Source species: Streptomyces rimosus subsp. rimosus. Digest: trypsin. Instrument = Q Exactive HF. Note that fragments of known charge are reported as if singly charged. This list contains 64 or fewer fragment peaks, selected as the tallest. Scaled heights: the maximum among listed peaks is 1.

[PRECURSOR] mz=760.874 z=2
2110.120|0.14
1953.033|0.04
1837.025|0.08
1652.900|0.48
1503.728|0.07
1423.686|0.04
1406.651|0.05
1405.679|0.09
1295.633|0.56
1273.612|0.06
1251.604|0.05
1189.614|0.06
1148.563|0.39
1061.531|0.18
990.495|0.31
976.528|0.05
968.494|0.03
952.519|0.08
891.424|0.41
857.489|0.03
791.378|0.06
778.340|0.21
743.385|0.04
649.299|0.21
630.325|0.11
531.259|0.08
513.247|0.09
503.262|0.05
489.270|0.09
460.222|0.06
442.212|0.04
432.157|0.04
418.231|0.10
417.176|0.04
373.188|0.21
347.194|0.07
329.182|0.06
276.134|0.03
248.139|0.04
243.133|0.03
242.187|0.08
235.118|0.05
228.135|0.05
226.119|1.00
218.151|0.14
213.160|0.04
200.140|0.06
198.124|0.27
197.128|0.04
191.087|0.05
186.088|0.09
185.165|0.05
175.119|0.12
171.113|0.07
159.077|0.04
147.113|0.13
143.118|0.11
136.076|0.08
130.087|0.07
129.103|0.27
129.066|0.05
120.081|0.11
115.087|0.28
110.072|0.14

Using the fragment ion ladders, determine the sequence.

Precursor at m/z 760.874 and 2+, hence neutral mass 1519.733 Da.

We read the y series from the C-terminus, starting from water plus a proton (19.018):
y1 147.113: +128.095 = K
y2 218.151: +71.038 = A
y3 347.194: +129.043 = E
y4 418.231: +71.037 = A
y5 489.270: +71.039 = A
y6 649.299: +160.029 = C(+57.02)
y7 778.340: +129.041 = E
y8 891.424: +113.084 = L/I
y9 990.495: +99.071 = V
y10 1061.531: +71.036 = A
y11 1148.563: +87.032 = S
y12 1295.633: +147.070 = F
y13 1423.686: +128.053 = Q
Spacing between the final y ion and MH+: 97.05 = P

With a proton (1.007) as the starting point, the b ladder from the N-terminus reads:
b2 226.119: +225.112 = a gap that could be P + Q
b3 373.188: +147.069 = F
b4 460.222: +87.034 = S
b5 531.259: +71.037 = A
b6 630.325: +99.066 = V

Peptide match PQFSAVLEC(cam)AAEAK; calc. mass 1519.734 Da. Note that the steps do not separate L from I.

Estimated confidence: very high
Peak labels: F immonium at 120.081, y1-H2O at 129.103, y1-NH3 at 130.087, int(AV-CO) at 143.118, y1 at 147.113, int(SA) at 159.077, int(AV) at 171.113, int(VL-CO) at 185.165, a2 at 198.124, y2-H2O at 200.140, int(VL) at 213.160, y2 at 218.151, b2 at 226.119, int(LE) at 243.133, int(QF-CO) at 248.139, int(QF) at 276.134, y3-H2O at 329.182, y3 at 347.194, b3 at 373.188, y4 at 418.231, int(EC(cam)AA) at 432.157, b4-H2O at 442.212, b4 at 460.222, y5 at 489.270, a5 at 503.262, b5-H2O at 513.247, b5 at 531.259, b6 at 630.325, y6 at 649.299, y7 at 778.340, y8 at 891.424, y9 at 990.495, y10 at 1061.531, y11 at 1148.563, y12 at 1295.633, y13-H2O at 1405.679, y13 at 1423.686